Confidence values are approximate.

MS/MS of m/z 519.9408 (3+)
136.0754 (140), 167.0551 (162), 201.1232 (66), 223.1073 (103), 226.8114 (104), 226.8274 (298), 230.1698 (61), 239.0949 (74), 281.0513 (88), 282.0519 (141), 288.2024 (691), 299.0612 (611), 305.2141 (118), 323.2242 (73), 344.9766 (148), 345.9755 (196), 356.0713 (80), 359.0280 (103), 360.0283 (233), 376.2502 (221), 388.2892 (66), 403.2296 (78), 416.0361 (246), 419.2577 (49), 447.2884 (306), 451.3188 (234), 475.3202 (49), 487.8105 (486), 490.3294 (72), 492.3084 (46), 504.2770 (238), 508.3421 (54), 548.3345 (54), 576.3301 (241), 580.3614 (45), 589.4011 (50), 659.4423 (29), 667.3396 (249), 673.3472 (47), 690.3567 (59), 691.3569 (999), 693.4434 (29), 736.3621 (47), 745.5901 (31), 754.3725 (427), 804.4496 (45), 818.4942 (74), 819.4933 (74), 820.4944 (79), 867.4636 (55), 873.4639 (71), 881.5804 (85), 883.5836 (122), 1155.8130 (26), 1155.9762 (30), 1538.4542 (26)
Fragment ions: 136.0754 [Y immonium] | 201.1232 [internal LS] | 288.2024 [y2] | 305.2141 [tag ion] | 376.2502 [b1] | 403.2296 [y3] | 447.2884 [b2] | 504.2770 [y4] | 548.3345 [a3] | 576.3301 [b3] | 667.3396 [y5] | 673.3472 [b4-H2O] | 691.3569 [b4] | 736.3621 [y6-H2O] | 754.3725 [y6] | 867.4636 [y7] | 873.4639 [b6-H2O]
Possible identities:
  (+304.21)-AAEDLSYTDIR: 0.99
Molecular formula: C61[13C]7H109N15[15N]2O24
Monoisotopic mass: 1556.8007 Da
Mass error: -0.1 ppm
Share of listed intensity explained: 47%
Bonds covered: 9 of 10
Order not fixed by the main ion series: I10-R11

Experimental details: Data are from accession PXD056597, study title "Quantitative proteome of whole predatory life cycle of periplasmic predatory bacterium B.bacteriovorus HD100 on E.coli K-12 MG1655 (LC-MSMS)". Source organism: Bdellovibrio bacteriovorus HD100. Recorded for this sample: strain: HD100 and K-12 MG1655; material: cell pellet; genotype: wild type; medium: Ca/HEPES buffer. The protein sample was treated with trypsin for digestion. These spectra were measured on Orbitrap Fusion Lumos.